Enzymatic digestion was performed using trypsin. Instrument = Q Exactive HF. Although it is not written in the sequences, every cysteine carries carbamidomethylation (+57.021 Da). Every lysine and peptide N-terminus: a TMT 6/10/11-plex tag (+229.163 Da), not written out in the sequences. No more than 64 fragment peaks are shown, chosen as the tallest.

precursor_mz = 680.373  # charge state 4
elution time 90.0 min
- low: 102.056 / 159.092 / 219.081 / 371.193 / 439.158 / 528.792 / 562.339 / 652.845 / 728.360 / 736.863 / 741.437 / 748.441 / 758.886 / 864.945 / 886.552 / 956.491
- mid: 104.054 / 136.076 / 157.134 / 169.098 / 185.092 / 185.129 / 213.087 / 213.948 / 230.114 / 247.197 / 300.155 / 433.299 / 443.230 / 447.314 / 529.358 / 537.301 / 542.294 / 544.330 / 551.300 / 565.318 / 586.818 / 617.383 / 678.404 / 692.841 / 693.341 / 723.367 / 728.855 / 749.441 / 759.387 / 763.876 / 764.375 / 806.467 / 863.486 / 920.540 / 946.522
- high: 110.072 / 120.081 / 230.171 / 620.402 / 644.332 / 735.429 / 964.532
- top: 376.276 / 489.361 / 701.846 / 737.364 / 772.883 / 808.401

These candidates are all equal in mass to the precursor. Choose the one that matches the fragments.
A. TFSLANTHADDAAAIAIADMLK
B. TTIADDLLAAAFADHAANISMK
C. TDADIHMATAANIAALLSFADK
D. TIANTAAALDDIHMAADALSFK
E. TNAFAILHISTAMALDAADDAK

A fits best.

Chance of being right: 0.99
Assignments: M immonium at 104.054, H immonium at 110.072, F immonium at 120.081, int. LA-CO at 157.134, int. LA at 185.129, cleaved tag at 230.171, int. IAD at 300.155, int. AIAD at 371.193, y1 at 376.276, int. HADD at 439.158, y2 at 489.361, b8-H2O++ at 542.294, b8++ at 551.300, b3 at 565.318, b9++ at 586.818, y3 at 620.402, b10++ at 644.332, b4 at 678.404, b11-H2O++ at 692.841, b11++ at 701.846, b12-H2O++ at 728.360, b12-NH3++ at 728.855, y4 at 735.429, b12++ at 737.364, b5 at 749.441, b13-H2O++ at 763.876, b13-NH3++ at 764.375, b13++ at 772.883, y5 at 806.467, b14++ at 808.401, b6 at 863.486, b15++ at 864.945, b7-H2O at 946.522, b7 at 964.532